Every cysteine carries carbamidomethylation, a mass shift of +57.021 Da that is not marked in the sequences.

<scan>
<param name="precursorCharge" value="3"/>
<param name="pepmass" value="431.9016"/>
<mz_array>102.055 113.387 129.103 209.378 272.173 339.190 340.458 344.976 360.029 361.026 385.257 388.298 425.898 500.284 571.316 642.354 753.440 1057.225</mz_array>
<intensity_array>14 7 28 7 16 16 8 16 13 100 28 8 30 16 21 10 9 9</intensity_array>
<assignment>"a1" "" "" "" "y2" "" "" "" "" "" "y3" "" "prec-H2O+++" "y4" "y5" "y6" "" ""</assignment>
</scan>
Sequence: EKKHEAADLPR 0.99
Mods: none
Calculated monoisotopic mass: 1292.6837 Da
Precursor mass error: -0.6 ppm
Explained intensity: 38%
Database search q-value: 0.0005
Measured neutral mass: 1292.683 Da

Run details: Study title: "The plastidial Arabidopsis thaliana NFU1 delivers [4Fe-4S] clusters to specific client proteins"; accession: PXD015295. This one is from Arabidopsis thaliana. Experimental condition: material: seedlings; time: 14 days; extract: anti-GFP co-immunoprecipitate. Proteins were proteolysed with trypsin. What were the spectra measured on? Q Exactive. Where isotope peaks gave a fragment's charge, it was converted to its singly charged m/z.